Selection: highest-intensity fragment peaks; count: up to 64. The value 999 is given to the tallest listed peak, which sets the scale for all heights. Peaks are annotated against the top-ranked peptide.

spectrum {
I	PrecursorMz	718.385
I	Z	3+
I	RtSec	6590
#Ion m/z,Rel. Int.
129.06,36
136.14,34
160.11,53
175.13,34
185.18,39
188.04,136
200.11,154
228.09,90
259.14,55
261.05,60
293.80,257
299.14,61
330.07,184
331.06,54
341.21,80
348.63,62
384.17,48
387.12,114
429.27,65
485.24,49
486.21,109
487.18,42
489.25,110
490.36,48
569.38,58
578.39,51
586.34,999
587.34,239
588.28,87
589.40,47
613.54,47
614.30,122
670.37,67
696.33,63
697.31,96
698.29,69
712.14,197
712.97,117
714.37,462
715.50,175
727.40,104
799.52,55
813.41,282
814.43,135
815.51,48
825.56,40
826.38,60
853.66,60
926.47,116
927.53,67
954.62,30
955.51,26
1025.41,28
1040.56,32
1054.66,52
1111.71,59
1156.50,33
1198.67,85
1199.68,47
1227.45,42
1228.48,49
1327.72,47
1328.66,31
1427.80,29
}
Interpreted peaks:
mz,ion
714.37,y6
813.41,y7
1040.56,y9
330.07,b3
670.37,b11 2+
129.06,y1-H2O
696.33,y6-H2O
697.31,y6-NH3
826.38,b7-H2O
712.14,precursor-H2O 3+
715.50,y6 13C
814.43,y7 13C
Proposed peptide: SELEEQQMHLNVGLRKIK with an M+1 precursor
Assignment confidence: 75%
Neutral mass: 2152.133 Da (M+1 peak)

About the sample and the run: The sample was sourced from Homo sapiens. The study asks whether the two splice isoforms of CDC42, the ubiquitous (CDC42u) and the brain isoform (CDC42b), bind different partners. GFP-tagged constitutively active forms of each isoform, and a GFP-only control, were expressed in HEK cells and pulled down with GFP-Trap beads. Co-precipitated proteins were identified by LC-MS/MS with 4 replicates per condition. Experimental condition: strain: HEK; material: cell lysate; extract: GFP-Trap immunoprecipitation, on-bead trypsin/LysC digest; time: 2 days after transfection. Cleaved with trypsin. Recorded with HCD fragmentation (instrument: Orbitrap Fusion). The fragment scans are low resolution (about ±0.5 m/z).